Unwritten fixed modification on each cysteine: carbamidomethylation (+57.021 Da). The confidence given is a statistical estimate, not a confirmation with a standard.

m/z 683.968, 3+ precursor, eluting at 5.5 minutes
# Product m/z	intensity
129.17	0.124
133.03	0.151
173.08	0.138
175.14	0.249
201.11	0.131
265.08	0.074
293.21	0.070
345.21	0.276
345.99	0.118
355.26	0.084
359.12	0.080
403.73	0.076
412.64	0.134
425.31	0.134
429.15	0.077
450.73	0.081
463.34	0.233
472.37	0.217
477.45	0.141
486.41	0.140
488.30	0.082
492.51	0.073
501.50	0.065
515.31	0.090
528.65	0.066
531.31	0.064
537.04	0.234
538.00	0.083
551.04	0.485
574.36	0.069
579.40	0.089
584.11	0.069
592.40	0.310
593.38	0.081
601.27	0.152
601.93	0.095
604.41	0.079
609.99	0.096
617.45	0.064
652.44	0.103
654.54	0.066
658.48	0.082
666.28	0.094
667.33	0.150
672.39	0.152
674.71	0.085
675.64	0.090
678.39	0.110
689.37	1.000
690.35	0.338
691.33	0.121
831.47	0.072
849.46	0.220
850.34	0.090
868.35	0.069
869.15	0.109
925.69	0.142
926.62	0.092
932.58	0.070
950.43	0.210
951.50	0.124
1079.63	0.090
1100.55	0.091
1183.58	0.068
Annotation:
175.14 → y_1+
463.34 → y_3+
592.40 → y_4+
689.37 → y_5+
345.21 → y_5++
849.46 → y_6+
425.31 → y_6++
950.43 → y_7+
1079.63 → y_8+
868.35 → y_13++
579.40 → y_13+++
925.69 → y_14++
617.45 → y_14+++
201.11 → b_2+
412.64 → b_7++
486.41 → b_8++
1100.55 → b_9+
551.04 → b_9++
601.27 → b_10++
574.36 → y_4-H2O+
831.47 → y_6-H2O+
531.31 → y_8-H2O++
477.45 → b_8-H2O++
1183.58 → b_10-H2O+
173.08 → a_2+
672.39 → b_11-H2O++ or y_5-NH3+
678.39 → parent-H2O+++
593.38 → y_4+ iso1
690.35 → y_5+ iso1
850.34 → y_6+ iso1
951.50 → y_7+ iso1
Shortlist:
#1 AENHRESFETCPECKR	almost certain
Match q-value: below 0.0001
Source protein: Formate hydrogenlyase subunit 6 (hycF, P16432)
Organism: Escherichia coli
Residues whose order the peaks leave open: A1-E2, H4-S7, C14-K15

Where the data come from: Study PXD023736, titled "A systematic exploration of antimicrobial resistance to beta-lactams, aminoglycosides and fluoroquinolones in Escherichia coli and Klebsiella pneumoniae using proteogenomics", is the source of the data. The sample was taken from Escherichia coli. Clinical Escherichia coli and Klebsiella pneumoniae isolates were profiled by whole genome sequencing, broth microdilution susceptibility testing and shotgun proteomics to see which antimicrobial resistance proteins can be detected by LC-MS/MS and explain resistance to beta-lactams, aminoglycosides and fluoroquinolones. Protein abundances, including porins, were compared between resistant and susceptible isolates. Sample details: material: cell pellet; medium: Mueller-Hinton II broth; time: overnight culture. For digestion, trypsin was used. Peptides were fragmented with HCD and the spectra were recorded on Orbitrap Fusion Lumos. Fragments were measured at unit resolution, so match them within 0.5 m/z.